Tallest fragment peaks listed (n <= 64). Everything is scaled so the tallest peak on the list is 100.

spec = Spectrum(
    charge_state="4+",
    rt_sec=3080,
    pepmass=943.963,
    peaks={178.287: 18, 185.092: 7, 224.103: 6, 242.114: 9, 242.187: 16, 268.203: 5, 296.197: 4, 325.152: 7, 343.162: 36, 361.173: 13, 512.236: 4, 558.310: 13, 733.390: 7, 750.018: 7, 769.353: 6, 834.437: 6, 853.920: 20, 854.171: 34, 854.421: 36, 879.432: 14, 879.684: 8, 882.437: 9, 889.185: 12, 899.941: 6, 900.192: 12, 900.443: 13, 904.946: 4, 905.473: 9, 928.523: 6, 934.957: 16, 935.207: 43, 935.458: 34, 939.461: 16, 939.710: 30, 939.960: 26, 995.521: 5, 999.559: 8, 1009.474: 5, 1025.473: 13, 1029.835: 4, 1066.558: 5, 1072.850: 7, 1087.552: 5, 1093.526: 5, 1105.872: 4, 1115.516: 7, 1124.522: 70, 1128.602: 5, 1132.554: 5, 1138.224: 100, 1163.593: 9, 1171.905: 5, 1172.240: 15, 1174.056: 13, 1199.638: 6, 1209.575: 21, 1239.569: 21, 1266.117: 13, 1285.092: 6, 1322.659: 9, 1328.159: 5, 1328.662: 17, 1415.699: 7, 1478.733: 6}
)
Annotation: 1239.569 (y11), 1025.473 (y18++), 1124.522 (y20++), 750.018 (y20+++), 1174.056 (y21++), 1209.575 (y22++), 1266.117 (y23++), 1322.659 (y24++), 1415.699 (y25++), 1029.835 (y28+++), 1072.850 (y29+++), 1105.872 (y30+++), 1138.224 (y31+++), 1171.905 (y32+++), 361.173 (b4), 1009.474 (y9-H2O), 1115.516 (y20-H2O++), 242.114 (b3-H2O), 343.162 (b4-H2O), 939.461 (prec-H2O++++), 939.710 (prec-NH3++++), 512.236 (int PVEAD), 939.960 (prec-NH3++++ isotope), 1172.240 (y32+++ isotope)
Putative IDs: {"ASTTPVEADAWLIAVPTPFKGDHEPDMTYVESAAR": "very likely"}
Theoretical neutral mass: 3771.8090 Da
Intensity explained: 50%
Backbone bonds with an ion: 13 of 34
Residues the ladder does not order: A1-T3, A8-A10, P16-T17, P18-E24, P25-R35

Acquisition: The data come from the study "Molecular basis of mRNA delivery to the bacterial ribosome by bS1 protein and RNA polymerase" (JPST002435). Sample source (organism): Escherichia coli. Sample details: fraction: peptide SEC fraction 6. Digestion enzyme: trypsin. MS2 spectra: HCD, acquired on Orbitrap Fusion Lumos.